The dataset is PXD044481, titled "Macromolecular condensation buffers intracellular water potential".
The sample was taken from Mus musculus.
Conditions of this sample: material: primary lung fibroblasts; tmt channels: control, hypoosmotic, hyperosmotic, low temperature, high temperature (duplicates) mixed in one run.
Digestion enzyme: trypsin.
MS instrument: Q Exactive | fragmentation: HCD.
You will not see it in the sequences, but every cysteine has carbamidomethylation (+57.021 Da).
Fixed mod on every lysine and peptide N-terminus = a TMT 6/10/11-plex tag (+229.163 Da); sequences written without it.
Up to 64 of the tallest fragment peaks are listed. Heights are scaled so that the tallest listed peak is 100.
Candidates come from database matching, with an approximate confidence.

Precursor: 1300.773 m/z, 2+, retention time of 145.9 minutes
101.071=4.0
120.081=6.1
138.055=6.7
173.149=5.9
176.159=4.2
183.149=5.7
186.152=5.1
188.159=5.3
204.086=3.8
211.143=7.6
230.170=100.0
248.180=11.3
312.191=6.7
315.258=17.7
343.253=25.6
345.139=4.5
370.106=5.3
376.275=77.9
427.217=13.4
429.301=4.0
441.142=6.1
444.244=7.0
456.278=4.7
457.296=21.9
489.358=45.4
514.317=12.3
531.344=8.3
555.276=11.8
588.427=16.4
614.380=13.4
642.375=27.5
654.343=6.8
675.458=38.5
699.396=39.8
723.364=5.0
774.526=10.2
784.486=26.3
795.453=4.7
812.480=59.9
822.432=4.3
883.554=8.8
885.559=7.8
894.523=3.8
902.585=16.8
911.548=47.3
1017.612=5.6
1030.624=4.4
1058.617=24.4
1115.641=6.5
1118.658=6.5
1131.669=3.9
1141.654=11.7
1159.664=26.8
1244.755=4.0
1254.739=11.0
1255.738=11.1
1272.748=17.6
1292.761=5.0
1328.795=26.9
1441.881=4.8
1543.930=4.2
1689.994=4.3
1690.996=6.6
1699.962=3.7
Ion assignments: [(230.170, "cleaved tag"), (376.275, "y_1"), (812.480, "b_6"), (911.548, "b_7"), (489.358, "y_2"), (699.396, "b_5"), (675.458, "y_4"), (642.375, "b_4"), (1328.795, "y_10"), (1159.664, "b_9"), (784.486, "a_6"), (343.253, "b_1"), (1058.617, "b_8"), (457.296, "b_2"), (315.258, "a_1"), (1272.748, "b_10"), (902.585, "y_6"), (588.427, "y_3"), (614.380, "a_4"), (427.217, "internal PLTD"), (514.317, "b_3"), (555.276, "internal PLTDQ"), (1141.654, "b_9-H2O"), (1255.738, "b_10-H2O isotope"), (1254.739, "b_10-H2O"), (774.526, "y_5"), (883.554, "a_7"), (885.559, "y_6-NH3"), (211.143, "internal LP"), (654.343, "internal PLTDQV"), (312.191, "internal TLP"), (1690.996, "y_13 isotope"), (1118.658, "y_8"), (120.081, "imm F"), (183.149, "internal LP-CO"), (1017.612, "y_7"), (1441.881, "y_11"), (795.453, "b_6-NH3"), (345.139, "internal TDQ"), (1030.624, "a_8"), (1689.994, "y_13"), (1244.755, "a_10"), (101.071, "imm Q"), (429.301, "a_2"), (1131.669, "a_9"), (894.523, "b_7-NH3")]
Top hit: LNGQGLVFTLPLTDQVSVIK
Est. probability: 0.99
Modifications: only the fixed ones; Theoretical neutral mass: 2599.5355 Da; Cleavages seen: 18 of 19; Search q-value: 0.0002; From protein: Splicing factor 3A subunit 1 (Sf3a1, Q8K4Z5); Location: 720-739; Taxon: Mus musculus; Precursor neutral mass: 2599.531 Da; Order not shown by the fragments: P11-L12